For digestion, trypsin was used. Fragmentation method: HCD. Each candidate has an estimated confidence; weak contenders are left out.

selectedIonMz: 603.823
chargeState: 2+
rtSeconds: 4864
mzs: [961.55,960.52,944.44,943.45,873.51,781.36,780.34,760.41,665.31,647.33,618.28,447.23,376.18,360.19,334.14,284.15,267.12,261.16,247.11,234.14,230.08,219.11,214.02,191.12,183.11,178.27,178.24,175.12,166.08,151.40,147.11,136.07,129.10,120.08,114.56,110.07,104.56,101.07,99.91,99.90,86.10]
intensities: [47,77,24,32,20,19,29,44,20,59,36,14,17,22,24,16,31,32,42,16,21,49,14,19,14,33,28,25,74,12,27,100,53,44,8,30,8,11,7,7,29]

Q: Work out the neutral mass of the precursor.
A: The neutral mass is 1205.631 Da, from (m/z − 1.00728) × 2.

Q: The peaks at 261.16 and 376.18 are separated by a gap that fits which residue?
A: A residue mass of 115.03, that of aspartate (D), matches the observed gap of 115.02.

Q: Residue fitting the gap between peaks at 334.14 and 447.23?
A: Subtraction gives 113.09, which matches the residue mass of leucine or isoleucine (L/I) (113.08).

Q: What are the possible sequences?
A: VM[+15.9949]SLLGTIDNK
Reliability: 99%

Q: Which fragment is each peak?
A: 960.52 y9; 647.33 y6; 129.10 y1-H2O; 760.41 y7; 247.11 b2; 261.16 y2; 86.10 immonium L/I; 147.11 y1; 334.14 b3; 873.51 y8; 376.18 y3; 447.23 b4; 183.11 b2-CH4SO

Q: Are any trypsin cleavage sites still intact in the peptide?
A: None present.

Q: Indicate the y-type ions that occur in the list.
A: y1, y2, y3, y6, y7, y8 and y9.

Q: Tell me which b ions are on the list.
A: b2, b3 and b4.

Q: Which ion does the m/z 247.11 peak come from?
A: m/z 247.11 is b2: the first 2 residues (VM), charge 1+.